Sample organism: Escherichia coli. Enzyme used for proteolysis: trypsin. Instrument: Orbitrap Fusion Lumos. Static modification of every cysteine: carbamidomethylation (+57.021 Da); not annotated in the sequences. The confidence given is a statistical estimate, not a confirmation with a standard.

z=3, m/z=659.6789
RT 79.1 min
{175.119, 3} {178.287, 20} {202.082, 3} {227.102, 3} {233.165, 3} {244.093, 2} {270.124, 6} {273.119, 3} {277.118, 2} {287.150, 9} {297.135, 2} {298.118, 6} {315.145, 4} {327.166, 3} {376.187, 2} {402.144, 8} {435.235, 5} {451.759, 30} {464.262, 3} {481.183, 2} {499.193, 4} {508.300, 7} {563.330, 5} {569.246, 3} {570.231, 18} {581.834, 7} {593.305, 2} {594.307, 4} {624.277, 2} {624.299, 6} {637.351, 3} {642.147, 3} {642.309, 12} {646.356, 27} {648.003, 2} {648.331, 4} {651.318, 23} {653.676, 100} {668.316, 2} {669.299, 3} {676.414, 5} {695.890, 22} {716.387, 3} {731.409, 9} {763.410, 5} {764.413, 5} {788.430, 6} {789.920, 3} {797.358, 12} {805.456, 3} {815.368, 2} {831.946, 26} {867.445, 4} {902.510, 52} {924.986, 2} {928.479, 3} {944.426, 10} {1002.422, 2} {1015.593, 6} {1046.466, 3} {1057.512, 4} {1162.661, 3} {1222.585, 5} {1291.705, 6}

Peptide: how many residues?
It contains 16 residues.

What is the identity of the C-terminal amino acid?
Arginine (R).

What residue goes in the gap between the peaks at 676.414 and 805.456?
The interval measures 129.042 and matches glutamate (E), residue mass 129.043.

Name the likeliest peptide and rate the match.
QWSNAVEFLPEIKPYR - firm

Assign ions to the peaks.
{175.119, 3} [y1] {178.287, 20} [n/a] {202.082, 3} [int. SN] {227.102, 3} [int. PE] {233.165, 3} [n/a] {244.093, 2} [n/a] {270.124, 6} [n/a] {273.119, 3} [int. SNA] {277.118, 2} [int. EF] {287.150, 9} [a2] {297.135, 2} [b2-H2O] {298.118, 6} [b2-NH3] {315.145, 4} [b2] {327.166, 3} [n/a] {376.187, 2} [int. VEF] {402.144, 8} [n/a] {435.235, 5} [y3] {451.759, 30} [y7^2] {464.262, 3} [n/a] {481.183, 2} [n/a] {499.193, 4} [b4-NH3] {508.300, 7} [y8^2] {563.330, 5} [y4] {569.246, 3} [b5-H2O] {570.231, 18} [b5-NH3] {581.834, 7} [y9^2] {593.305, 2} [n/a] {594.307, 4} [n/a] {624.277, 2} [n/a] {624.299, 6} [n/a] {637.351, 3} [y10-H2O^2] {642.147, 3} [n/a] {642.309, 12} [n/a] {646.356, 27} [y10^2] {648.003, 2} [n/a] {648.331, 4} [n/a] {651.318, 23} [n/a] {653.676, 100} [p-H2O^3] {668.316, 2} [b6-H2O] {669.299, 3} [b6-NH3] {676.414, 5} [y5] {695.890, 22} [y11^2] {716.387, 3} [n/a] {731.409, 9} [y12^2] {763.410, 5} [n/a] {764.413, 5} [n/a] {788.430, 6} [y13^2] {789.920, 3} [n/a] {797.358, 12} [b7-H2O] {805.456, 3} [y6] {815.368, 2} [b7] {831.946, 26} [y14^2] {867.445, 4} [n/a] {902.510, 52} [y7] {924.986, 2} [y15^2] {928.479, 3} [n/a] {944.426, 10} [b8-H2O] {1002.422, 2} [n/a] {1015.593, 6} [y8] {1046.466, 3} [n/a] {1057.512, 4} [b9-H2O] {1162.661, 3} [y9] {1222.585, 5} [n/a] {1291.705, 6} [y10]

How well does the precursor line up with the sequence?
The calculated m/z equals 659.6791; accordingly, the error equals -0.4 ppm.

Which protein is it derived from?
tRNA U34 carboxymethyltransferase (cmoB, Q8XCH5), residues 41 to 56.

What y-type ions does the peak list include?
y1, y3, y4, y5, y6, y7, y8, y9, y10, y11, y12, y13, y14 and y15.